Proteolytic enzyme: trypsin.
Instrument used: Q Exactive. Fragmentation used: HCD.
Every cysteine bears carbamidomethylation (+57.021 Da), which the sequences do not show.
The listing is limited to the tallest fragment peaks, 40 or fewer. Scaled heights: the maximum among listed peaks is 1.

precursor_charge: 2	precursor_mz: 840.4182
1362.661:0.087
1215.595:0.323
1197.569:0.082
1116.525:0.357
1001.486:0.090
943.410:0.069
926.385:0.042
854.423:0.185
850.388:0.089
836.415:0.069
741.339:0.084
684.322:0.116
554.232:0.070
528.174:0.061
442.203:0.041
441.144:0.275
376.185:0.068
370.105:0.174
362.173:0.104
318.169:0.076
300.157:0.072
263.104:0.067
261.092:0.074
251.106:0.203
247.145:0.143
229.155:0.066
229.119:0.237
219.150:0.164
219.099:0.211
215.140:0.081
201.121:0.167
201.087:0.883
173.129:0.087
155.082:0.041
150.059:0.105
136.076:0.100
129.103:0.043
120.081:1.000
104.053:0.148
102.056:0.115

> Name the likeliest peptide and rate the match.
AGPTDLEGLFDVFVEA
Match probability: 90%
Other candidates: none close

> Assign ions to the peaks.
219.099  y(2)
318.169  y(3)
684.322  b(7)
741.339  b(8)
854.423  b(9)
1116.525  b(11)
1215.595  b(12)
1362.661  b(13)
201.087  y(2)-H2O
300.157  y(3)-H2O
836.415  b(9)-H2O
155.082  int(GP)
219.150  int(VF-CO)
229.119  int(DL)
247.145  int(VF)
263.104  int(FD)
362.173  int(FDV)
376.185  int(LFD)
102.056  imm. E
120.081  imm. F

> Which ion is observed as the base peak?
What appears at m/z 120.081 is imm. F, namely the immonium ion of phenylalanine.

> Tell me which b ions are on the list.
b7, b8, b9, b11, b12 and b13.

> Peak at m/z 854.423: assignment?
What appears at m/z 854.423 is b(9), namely the first 9 residues (AGPTDLEGL), charge 1+.

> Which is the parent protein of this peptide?
Multifunctional protein CAD (CAD, A0A8V0Y085, Gallus gallus), residues 436 to 451.